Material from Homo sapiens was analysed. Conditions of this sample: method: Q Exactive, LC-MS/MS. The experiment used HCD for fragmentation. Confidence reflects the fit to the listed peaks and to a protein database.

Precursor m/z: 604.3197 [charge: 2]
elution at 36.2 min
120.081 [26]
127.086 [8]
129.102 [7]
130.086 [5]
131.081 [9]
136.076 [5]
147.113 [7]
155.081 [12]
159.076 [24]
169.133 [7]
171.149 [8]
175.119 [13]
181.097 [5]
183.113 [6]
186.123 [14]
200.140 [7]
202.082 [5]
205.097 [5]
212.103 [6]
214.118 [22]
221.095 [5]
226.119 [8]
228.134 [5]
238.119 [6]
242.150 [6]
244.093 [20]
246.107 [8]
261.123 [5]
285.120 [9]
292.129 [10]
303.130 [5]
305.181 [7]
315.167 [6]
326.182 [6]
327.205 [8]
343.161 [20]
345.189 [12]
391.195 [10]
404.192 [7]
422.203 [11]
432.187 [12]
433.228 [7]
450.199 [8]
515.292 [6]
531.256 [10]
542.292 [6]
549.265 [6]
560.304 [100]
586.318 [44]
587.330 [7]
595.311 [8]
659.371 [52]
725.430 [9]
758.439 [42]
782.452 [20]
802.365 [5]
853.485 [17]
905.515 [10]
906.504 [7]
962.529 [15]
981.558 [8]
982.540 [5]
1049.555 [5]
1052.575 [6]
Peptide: TGSGFVVPSASAK
P(correct): 0.99
Also possible: nothing close
Chemical formula: C53H86N14O18 | Monoisotopic mass: 1206.6245 Da | Species: Homo sapiens | Order not fixed by the main ion series: T1-G2, P8-A10, S11-A12
Interpreted peaks: Imm-F (120.081), y1-H2O (129.102), y1-NH3 (130.086), a2 (131.081), y1 (147.113), b2 (159.076), y2-H2O (200.140), internal GSG (202.082), internal GF (205.097), b3 (246.107), b4-H2O (285.120), internal SGF (292.129), b4 (303.130), y3 (305.181), internal PSAS (343.161), internal SGFV (391.195), a5 (422.203), b5-H2O (432.187), b5 (450.199), b6-H2O (531.256), y6-H2O (542.292), b6 (549.265), y6 (560.304), prec-H2O^2+ (595.311), y7 (659.371), y8 (758.439), y9 (905.515), y10 (962.529), y11 (1049.555)